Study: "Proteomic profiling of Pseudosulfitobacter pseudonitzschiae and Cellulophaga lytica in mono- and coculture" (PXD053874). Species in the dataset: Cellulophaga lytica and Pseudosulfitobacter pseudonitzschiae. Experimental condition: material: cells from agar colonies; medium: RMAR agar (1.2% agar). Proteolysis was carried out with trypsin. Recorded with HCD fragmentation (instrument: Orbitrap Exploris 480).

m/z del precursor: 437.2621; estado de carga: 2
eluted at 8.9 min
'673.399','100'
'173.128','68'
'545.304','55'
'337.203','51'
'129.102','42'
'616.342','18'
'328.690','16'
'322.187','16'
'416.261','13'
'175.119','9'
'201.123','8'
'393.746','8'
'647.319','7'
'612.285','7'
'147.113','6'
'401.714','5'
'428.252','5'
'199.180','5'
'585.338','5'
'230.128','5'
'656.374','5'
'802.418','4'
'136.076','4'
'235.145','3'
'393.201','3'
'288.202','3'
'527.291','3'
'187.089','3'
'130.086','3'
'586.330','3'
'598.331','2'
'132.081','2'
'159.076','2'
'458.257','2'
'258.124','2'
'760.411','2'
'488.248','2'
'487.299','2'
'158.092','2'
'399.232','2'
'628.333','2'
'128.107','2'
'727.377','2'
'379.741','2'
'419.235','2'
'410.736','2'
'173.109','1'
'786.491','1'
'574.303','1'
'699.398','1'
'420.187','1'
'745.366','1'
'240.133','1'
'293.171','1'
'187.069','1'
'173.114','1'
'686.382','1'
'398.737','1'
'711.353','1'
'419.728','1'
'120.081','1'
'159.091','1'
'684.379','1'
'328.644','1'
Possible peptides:
1. SIKEQLR (0.99)
Modified residues: none | Calculated mass: 872.5080 Da | Mass error: +1.9 ppm | Share of listed intensity explained: 66% | Bonds covered: 6 of 6 | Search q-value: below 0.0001 | From protein: Large ribosomal subunit protein bL35 (rpmI, F0RHF6) | Protein positions: 54-60 | Taxon: Cellulophaga lytica | Neutral mass: 872.510 Da | Stretches of unproven order: none
What each peak is: 175.119 [y1] | 288.202 [y2] | 416.261 [y3] | 545.304 [y4] | 673.399 [y5] | 337.203 [y5^2] | 786.491 [y6] | 393.746 [y6^2] | 201.123 [b2] | 458.257 [b4] | 699.398 [b6] | 158.092 [y1-17] | 399.232 [y3-17] | 527.291 [y4-18] | 656.374 [y5-17] | 328.690 [y5-17^2] | 173.128 [a2] | 428.252 [precursor-18^2]